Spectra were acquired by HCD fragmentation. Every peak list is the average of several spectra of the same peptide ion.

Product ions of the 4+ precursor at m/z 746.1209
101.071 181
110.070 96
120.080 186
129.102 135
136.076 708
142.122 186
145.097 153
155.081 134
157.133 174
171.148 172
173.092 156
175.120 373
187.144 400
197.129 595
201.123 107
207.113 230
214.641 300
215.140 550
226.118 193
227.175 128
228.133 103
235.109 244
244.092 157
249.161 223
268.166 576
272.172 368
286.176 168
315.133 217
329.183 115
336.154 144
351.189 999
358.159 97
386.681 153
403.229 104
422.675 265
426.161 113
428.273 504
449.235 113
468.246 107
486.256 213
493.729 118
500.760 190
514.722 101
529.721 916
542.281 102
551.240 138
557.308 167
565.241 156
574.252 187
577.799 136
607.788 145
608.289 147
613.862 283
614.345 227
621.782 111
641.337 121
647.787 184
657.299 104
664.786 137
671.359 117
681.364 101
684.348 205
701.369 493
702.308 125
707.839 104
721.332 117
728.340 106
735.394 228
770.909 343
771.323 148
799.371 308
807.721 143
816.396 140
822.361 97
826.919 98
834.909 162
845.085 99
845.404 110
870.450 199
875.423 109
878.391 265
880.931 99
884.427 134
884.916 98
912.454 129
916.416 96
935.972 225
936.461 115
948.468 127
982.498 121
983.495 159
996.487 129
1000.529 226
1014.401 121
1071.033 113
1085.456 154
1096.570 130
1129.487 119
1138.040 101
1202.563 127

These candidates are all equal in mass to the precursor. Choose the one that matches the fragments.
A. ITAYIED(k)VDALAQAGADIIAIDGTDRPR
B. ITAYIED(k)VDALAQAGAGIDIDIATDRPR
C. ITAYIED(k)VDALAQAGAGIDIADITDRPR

Option A: ITAYIED(k)VDALAQAGADIIAIDGTDRPR. Matches among the b and y ions: 19 for A, 14 for B and 14 for C.

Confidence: firm, 99%
Peak assignments:
101.071 immonium Q
136.076 immonium Y
145.097 TA-CO internal
155.081 TA-H2O internal
173.092 TA internal
175.120 y1
187.144 a2
197.129 b2-H2O
207.113 AY-CO internal
214.641 y3++
215.140 b2
227.175 II internal
235.109 AY internal
244.092 GAD internal
268.166 b3-H2O
272.172 y2
286.176 b3
315.133 AGAD internal
336.154 TAY internal
351.189 y6++
428.273 y3
449.235 b4
500.760 y9++
557.308 y10++
671.359 y12++
684.348 y6-NH3
701.369 y6
735.394 y14++
770.909 y15++
799.371 y7-NH3
816.396 y7
845.085 y24+++
870.450 y17++
912.454 y8-NH3
982.498 y9-H2O
983.495 y9-NH3
1000.529 y9
1096.570 y10-NH3
1129.487 b10